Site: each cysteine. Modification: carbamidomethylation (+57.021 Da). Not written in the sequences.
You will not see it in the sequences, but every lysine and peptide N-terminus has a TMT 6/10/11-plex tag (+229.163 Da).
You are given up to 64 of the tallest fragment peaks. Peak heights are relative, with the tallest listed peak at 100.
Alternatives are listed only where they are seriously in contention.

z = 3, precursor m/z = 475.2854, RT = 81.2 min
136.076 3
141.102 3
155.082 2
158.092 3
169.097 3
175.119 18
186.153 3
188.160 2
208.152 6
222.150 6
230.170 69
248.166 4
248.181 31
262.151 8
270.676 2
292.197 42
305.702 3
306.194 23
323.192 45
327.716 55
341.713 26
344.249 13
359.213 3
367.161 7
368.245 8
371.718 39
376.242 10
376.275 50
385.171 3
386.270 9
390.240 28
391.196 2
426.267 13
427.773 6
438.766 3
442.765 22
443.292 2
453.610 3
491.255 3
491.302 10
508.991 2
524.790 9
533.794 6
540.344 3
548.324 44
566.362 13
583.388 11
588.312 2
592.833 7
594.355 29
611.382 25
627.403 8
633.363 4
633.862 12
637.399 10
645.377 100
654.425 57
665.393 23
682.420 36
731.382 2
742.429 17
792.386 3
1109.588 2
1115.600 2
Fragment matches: 376.275: y1 +K; 491.302: y2 +D; 548.324: y3 +G; 645.377: y4 +P; 323.192: y4²⁺; 742.429: y5 +P; 371.718: y5²⁺; 386.270: b1 +R; 443.292: b2 +G; 222.150: b2²⁺; 540.344: b3 +P; 270.676: b3²⁺; 611.382: b4 +A; 306.194: b4²⁺; 682.420: b5 +A; 341.713: b5²⁺; 390.240: b6²⁺ +P; 438.766: b7²⁺ +P; 524.790: b9²⁺ +GD; 426.267: b2-NH3; 594.355: b4-NH3; 665.393: b5-NH3; 583.388: a4; 654.425: a5; 141.102: int(PA-CO); 155.082: int(GP); 169.097: int(PA); 367.161: int(PPGD); 230.170: tag ion
Best match: RGPAAPPGDK, very high, 99%
Intensity explained: 68%
Backbone bonds with an ion: 9 of 9
Protein match: ATP-binding cassette sub-family B member 10, mitochondrial (ABCB10, Q9NRK6)
Taxon: Homo sapiens
Order not fixed by the main ion series: none

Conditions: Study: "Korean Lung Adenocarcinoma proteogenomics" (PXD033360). Sample from Homo sapiens. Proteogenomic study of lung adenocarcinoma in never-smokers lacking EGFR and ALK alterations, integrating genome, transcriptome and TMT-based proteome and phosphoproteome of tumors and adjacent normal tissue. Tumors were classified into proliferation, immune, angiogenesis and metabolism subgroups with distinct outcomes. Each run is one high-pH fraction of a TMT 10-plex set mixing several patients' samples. Protease: trypsin. Setup: Q Exactive, HCD.